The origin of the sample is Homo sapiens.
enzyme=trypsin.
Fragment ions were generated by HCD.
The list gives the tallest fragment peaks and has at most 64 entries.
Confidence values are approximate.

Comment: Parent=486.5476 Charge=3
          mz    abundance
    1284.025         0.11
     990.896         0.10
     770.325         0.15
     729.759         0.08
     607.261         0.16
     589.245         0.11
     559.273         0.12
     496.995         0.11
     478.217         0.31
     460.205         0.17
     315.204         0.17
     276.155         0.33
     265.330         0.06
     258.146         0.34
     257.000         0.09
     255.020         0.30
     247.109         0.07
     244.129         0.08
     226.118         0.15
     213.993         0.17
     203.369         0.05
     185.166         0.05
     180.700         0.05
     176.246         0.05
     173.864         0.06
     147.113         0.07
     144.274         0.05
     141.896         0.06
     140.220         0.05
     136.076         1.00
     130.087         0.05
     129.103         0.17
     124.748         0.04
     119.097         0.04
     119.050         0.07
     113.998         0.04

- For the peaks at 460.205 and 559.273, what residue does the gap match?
  For a gap of 99.068, the match is valine (V), with residue mass 99.068.

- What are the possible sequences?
  N[+0.9840]KTDVEYESDEK
How sure: 0.99

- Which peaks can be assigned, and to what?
  129.103 y1-H2O, 130.087 y1-NH3, 136.076 Y immonium, 147.113 y1, 226.118 b2-H2O, 244.129 b2, 258.146 y2-H2O, 276.155 y2, 460.205 b4, 478.217 y4, 559.273 b5, 589.245 y5-H2O, 607.261 y5, 770.325 y6

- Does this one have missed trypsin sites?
  Uncut after K2; total 1.

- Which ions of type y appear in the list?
  y1, y2, y4, y5 and y6.

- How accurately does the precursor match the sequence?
  The mass error is +0.3 ppm, as the calculated m/z is 486.5475.

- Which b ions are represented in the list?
  b2, b4 and b5.